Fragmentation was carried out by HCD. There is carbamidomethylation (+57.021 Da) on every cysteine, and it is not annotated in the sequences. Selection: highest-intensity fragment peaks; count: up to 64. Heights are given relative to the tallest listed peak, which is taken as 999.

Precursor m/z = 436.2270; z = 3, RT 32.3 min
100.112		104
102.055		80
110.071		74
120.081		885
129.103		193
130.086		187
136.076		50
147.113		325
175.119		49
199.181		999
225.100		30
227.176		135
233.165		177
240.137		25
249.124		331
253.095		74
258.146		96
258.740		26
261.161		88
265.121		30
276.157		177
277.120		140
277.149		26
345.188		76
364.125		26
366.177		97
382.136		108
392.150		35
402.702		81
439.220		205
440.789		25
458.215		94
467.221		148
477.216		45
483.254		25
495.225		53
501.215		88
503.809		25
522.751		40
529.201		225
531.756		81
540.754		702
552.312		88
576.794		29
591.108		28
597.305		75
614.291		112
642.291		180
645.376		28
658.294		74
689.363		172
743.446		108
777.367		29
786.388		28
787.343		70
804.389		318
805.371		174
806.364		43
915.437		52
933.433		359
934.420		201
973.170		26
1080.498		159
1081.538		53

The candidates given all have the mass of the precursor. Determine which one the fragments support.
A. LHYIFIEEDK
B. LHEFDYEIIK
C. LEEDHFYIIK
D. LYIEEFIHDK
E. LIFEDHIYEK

Choice E, LIFEDHIYEK. Count the b and y ions that match: 2 for A, 3 for B, 2 for C, 2 for D and 12 for E.

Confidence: 99%
Annotation: immonium E at 102.055 | immonium H at 110.071 | immonium F at 120.081 | y1-H2O at 129.103 | y1-NH3 at 130.086 | immonium Y at 136.076 | y1 at 147.113 | a2 at 199.181 | int(DH-CO) at 225.100 | b2 at 227.176 | int(IF-CO) at 233.165 | int(FE-CO) at 249.124 | int(DH) at 253.095 | y2-H2O at 258.146 | int(IF) at 261.161 | y2 at 276.157 | int(FE) at 277.120 | y5++ at 345.188 | int(EDH-H2O) at 364.125 | int(DHI) at 366.177 | int(EDH) at 382.136 | y6++ at 402.702 | y3 at 439.220 | y7-H2O++ at 458.215 | y7++ at 467.221 | int(EDHI) at 495.225 | y8++ at 540.754 | y5 at 689.363 | y6-H2O at 786.388 | y6 at 804.389 | y7 at 933.433 | y8 at 1080.498